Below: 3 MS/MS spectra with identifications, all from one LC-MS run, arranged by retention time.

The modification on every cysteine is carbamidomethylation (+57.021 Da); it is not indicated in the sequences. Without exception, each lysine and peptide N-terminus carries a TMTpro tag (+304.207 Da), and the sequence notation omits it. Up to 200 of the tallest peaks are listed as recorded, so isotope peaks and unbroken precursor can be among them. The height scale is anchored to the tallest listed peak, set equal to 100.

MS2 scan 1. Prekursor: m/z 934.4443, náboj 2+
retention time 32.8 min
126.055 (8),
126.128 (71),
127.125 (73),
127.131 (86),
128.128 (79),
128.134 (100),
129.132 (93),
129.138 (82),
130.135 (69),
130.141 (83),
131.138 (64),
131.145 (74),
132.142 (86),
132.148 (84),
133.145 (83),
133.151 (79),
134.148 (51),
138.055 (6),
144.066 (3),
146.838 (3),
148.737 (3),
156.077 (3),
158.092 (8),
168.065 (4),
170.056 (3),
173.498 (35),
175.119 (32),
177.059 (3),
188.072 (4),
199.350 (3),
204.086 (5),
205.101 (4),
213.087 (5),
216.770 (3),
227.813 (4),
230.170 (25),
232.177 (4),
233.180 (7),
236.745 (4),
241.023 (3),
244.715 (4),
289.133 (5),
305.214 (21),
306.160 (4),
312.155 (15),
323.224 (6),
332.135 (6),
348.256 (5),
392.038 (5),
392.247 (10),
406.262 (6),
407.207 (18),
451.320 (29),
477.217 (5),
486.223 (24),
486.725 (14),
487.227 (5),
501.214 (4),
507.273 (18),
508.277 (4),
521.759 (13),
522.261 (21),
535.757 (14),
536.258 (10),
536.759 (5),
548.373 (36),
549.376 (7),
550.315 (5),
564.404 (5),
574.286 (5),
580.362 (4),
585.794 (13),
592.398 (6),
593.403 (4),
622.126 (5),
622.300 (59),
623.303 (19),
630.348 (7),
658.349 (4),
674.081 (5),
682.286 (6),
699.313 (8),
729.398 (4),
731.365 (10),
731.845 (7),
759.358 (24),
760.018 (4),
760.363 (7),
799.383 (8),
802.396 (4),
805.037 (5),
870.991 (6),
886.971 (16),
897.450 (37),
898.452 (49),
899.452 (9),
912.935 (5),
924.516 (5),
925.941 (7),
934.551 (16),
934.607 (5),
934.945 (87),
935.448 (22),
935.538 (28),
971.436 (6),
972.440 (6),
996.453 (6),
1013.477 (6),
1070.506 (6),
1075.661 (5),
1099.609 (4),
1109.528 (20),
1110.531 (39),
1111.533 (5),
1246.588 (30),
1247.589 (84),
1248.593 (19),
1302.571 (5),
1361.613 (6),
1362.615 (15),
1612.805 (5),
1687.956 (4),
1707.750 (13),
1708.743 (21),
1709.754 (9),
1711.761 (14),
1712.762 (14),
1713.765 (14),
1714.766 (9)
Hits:
  SDDHPDVVYETMR (99%)
Share of listed intensity explained: 65% | Backbone bonds with an ion: 10 of 12 | Species: Rattus norvegicus
Ions assigned: y1+ 175.119 | y2+ 306.160 | y3+ 407.207 | y5+ 699.313 | y7+ 897.450 | y9+ 1109.528 | y10+ 1246.588 | y11+ 1361.613 | b1+ 392.247 | b2+ 507.273 | b3+ 622.300 | b4+ 759.358 | b6+ 971.436 | b6++ 486.223 | b7+ 1070.506 | b7++ 535.757 | y1-NH3+ 158.092 | y2-NH3+ 289.133 | y5-NH3+ 682.286 | b6-H2O++ 477.217 | a4+ 731.365 | int(PDV) 312.155 | int(PDVVY) 574.286 | intact tag 305.214 | tag reporter 126.128 | tag reporter 127.125 | tag reporter 127.131 | tag reporter 128.128 | tag reporter 128.134 | tag reporter 129.132 | tag reporter 129.138 | tag reporter 130.135 | tag reporter 130.141 | tag reporter 131.138 | tag reporter 131.145 | tag reporter 132.142 | tag reporter 132.148 | tag reporter 133.145 | tag reporter 133.151 | tag reporter 134.148 | b6++ M+1 486.725 | b6++ M+2 487.227 | b2+ M+1 508.277 | b7++ M+1 536.258 | b7++ M+2 536.759 | b3+ M+1 623.303 | b4+ M+1 760.363 | b6+ M+1 972.440

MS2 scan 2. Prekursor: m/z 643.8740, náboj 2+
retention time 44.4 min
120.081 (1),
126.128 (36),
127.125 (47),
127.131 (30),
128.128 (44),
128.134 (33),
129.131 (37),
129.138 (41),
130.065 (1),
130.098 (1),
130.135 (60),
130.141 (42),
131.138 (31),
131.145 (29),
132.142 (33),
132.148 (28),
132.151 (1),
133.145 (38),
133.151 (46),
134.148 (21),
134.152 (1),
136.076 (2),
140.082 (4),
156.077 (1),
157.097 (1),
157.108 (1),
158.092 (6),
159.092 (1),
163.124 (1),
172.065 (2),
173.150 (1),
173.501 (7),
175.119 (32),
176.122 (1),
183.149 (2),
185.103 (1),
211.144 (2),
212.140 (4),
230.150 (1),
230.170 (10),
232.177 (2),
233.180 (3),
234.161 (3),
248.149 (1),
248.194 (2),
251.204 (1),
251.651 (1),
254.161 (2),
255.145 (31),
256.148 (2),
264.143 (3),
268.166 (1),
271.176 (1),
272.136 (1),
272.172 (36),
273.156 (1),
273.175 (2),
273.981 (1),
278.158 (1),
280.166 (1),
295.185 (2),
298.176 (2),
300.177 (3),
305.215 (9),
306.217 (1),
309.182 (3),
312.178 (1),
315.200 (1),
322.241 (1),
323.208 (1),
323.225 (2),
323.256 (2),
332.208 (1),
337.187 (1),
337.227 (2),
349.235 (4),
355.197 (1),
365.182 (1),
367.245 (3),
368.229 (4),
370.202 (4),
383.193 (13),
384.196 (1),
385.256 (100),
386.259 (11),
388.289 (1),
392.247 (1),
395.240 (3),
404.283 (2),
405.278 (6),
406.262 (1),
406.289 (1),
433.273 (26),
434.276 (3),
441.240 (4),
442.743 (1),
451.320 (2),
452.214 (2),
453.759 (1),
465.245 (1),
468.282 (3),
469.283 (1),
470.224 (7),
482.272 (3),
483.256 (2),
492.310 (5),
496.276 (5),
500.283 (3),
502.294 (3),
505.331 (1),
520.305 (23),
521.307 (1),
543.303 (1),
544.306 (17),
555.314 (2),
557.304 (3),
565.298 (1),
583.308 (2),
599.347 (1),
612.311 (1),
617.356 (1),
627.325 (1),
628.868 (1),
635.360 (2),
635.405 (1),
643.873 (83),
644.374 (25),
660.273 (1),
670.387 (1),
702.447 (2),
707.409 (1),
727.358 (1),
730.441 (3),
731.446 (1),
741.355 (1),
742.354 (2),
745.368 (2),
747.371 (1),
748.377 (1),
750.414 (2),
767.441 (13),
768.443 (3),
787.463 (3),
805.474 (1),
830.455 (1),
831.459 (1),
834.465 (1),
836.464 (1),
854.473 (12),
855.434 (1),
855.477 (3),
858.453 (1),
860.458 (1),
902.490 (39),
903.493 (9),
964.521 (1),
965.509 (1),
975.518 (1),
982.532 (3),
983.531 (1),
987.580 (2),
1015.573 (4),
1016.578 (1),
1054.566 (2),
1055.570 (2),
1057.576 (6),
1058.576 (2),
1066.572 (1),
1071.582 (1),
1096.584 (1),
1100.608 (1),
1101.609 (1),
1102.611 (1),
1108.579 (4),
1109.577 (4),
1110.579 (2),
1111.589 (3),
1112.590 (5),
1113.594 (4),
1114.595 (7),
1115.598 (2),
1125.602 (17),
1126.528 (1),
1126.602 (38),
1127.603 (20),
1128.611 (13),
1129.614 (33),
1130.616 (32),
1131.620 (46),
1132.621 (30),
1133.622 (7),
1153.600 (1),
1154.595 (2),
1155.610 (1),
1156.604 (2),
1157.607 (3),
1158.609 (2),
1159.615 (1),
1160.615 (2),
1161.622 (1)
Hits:
  QSPLGDIPR (99%)
Share of listed intensity explained: 71% | Backbone bonds with an ion: 8 of 8 | Species: Rattus norvegicus
Ions assigned: y1+ 175.119 | y2+ 272.172 | y3+ 385.256 | y4+ 500.283 | y5+ 557.304 | y6+ 670.387 | y7+ 767.441 | y8+ 854.473 | b1+ 433.273 | b2+ 520.305 | b3+ 617.356 | b4+ 730.441 | b5+ 787.463 | b6+ 902.490 | b7+ 1015.573 | y1-H2O+ 157.108 | y1-NH3+ 158.092 | y2-H2O+ 254.161 | y2-NH3+ 255.145 | y3-H2O+ 367.245 | y3-NH3+ 368.229 | y4-H2O+ 482.272 | y4-NH3+ 483.256 | y7-NH3+ 750.414 | y8-H2O+ 836.464 | b2-H2O+ 502.294 | b3-H2O+ 599.347 | a1+ 405.278 | a2+ 492.310 | a4+ 702.447 | a7+ 987.580 | prec-NH3++ 635.360 | prec++ 643.873 | int(PL-CO) 183.149 | int(PL) 211.144 | int(PLG) 268.166 | int(SPL-H2O) 280.166 | int(SPL) 298.176 | int(SPLG) 355.197 | int(PLGD) 383.193 | int(PLGDI) 496.276 | intact tag 305.215 | tag reporter 126.128 | tag reporter 127.125 | tag reporter 127.131 | tag reporter 128.128 | tag reporter 128.134 | tag reporter 129.131 | tag reporter 129.138 | tag reporter 130.135 | tag reporter 130.141 | tag reporter 131.138 | tag reporter 131.145 | tag reporter 132.142 | tag reporter 132.148 | tag reporter 132.151 | tag reporter 133.145 | tag reporter 133.151 | tag reporter 134.148 | tag reporter 134.152 | y1+ M+1 176.122 | y2-NH3+ M+1 256.148 | y2+ M+1 273.175 | intact tag M+1 306.217 | int(PLGD) M+1 384.196 | y3+ M+1 386.259 | b1+ M+1 434.276 | b2+ M+1 521.307 | prec++ M+1 644.374 | b4+ M+1 731.446 | y7+ M+1 768.443 | y8+ M+1 855.477 | b6+ M+1 903.493 | b7+ M+1 1016.578

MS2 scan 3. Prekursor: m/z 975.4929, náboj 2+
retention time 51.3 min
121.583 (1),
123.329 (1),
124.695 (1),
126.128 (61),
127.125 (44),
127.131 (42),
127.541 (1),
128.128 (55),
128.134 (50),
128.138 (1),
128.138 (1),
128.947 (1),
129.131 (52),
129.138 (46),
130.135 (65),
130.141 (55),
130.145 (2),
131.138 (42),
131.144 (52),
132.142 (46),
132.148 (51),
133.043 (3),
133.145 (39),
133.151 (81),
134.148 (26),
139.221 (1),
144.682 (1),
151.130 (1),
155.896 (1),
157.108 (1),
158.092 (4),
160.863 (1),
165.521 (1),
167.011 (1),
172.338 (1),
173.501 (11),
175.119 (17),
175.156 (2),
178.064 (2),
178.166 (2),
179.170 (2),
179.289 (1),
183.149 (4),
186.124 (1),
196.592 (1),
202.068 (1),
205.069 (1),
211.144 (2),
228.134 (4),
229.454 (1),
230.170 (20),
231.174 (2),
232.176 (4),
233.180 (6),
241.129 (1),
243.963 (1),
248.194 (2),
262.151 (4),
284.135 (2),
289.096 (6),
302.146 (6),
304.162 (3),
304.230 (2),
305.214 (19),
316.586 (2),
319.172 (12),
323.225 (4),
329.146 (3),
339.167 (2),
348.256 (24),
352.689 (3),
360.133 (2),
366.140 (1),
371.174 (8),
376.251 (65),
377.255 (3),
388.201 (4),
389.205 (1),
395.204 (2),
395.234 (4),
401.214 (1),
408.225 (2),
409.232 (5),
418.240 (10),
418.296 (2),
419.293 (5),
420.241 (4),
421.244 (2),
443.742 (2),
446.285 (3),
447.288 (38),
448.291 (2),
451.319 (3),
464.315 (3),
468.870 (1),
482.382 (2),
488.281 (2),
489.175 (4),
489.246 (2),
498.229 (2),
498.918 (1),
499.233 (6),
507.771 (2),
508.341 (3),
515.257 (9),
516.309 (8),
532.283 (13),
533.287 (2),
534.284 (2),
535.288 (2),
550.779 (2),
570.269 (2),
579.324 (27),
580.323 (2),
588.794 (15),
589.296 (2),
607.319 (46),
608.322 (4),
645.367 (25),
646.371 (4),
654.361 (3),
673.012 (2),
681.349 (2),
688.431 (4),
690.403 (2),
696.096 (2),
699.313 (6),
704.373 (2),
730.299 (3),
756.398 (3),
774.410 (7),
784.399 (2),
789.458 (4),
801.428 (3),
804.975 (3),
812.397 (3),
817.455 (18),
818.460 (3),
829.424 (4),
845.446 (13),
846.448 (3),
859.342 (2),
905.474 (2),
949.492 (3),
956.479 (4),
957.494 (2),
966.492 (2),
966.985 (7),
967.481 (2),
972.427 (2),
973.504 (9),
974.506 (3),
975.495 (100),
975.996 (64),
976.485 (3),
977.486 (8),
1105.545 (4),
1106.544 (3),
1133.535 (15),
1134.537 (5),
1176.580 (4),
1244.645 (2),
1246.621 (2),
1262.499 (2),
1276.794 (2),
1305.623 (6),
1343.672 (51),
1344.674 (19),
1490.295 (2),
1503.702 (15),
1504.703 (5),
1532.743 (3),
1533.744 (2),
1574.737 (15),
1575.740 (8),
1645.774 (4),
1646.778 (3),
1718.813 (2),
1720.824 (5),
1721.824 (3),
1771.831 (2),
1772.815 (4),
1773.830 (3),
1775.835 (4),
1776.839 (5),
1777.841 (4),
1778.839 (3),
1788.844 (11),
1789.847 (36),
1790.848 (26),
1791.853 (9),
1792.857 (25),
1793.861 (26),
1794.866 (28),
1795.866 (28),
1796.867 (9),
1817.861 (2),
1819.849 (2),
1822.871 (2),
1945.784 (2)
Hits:
  AACPLCQAELNVGSR (99%)
Share of listed intensity explained: 77% | Backbone bonds with an ion: 14 of 14 | Species: Rattus norvegicus
Ions assigned: y1+ 175.119 | y2+ 262.151 | y3+ 319.172 | y4+ 418.240 | y5+ 532.283 | y6+ 645.367 | y7+ 774.410 | y8+ 845.446 | y9+ 973.504 | y10+ 1133.535 | y11+ 1246.621 | y12+ 1343.672 | y13+ 1503.702 | y14+ 1574.737 | b1+ 376.251 | b2+ 447.288 | b3+ 607.319 | b4+ 704.373 | b5+ 817.455 | b6+ 977.486 | b7+ 1105.545 | b8+ 1176.580 | b9+ 1305.623 | b11+ 1532.743 | y1-H2O+ 157.108 | y1-NH3+ 158.092 | y3-NH3+ 302.146 | y4-NH3+ 401.214 | y5-NH3+ 515.257 | y7-H2O+ 756.398 | y9-NH3+ 956.479 | a1+ 348.256 | a2+ 419.293 | a3+ 579.324 | a5+ 789.458 | a6+ 949.492 | prec-H2O++ 966.492 | prec-NH3++ 966.985 | prec++ 975.495 | int(PL-CO) 183.149 | int(PL) 211.144 | int(LN) 228.134 | int(CQ) 289.096 | int(QAE) 329.146 | int(CQA) 360.133 | int(CPL) 371.174 | int(CQAE) 489.175 | int(PLCQ) 499.233 | int(PLCQA) 570.269 | int(PLCQAE) 699.313 | imm C(cam) 133.043 | intact tag 305.214 | tag reporter 126.128 | tag reporter 127.125 | tag reporter 127.131 | tag reporter 128.128 | tag reporter 128.134 | tag reporter 128.138 | tag reporter 128.138 | tag reporter 129.131 | tag reporter 129.138 | tag reporter 130.135 | tag reporter 130.141 | tag reporter 130.145 | tag reporter 131.138 | tag reporter 131.144 | tag reporter 132.142 | tag reporter 132.148 | tag reporter 133.145 | tag reporter 133.151 | tag reporter 134.148 | b1+ M+1 377.255 | b2+ M+1 448.291 | y5+ M+1 533.287 | a3+ M+1 580.323 | b3+ M+1 608.322 | y6+ M+1 646.371 | b5+ M+1 818.460 | y8+ M+1 846.448 | prec-NH3++ M+1 967.481 | y9+ M+1 974.506 | prec++ M+1 975.996 | b7+ M+1 1106.544 | y10+ M+1 1134.537 | y12+ M+1 1344.674 | y13+ M+1 1504.703 | b11+ M+1 1533.744 | y14+ M+1 1575.740

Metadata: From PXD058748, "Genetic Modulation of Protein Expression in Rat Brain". The specimen is from Rattus norvegicus. Experimental condition: material: whole brain. Cleavage enzyme: trypsin. Instrument and fragmentation method: Orbitrap Fusion, HCD.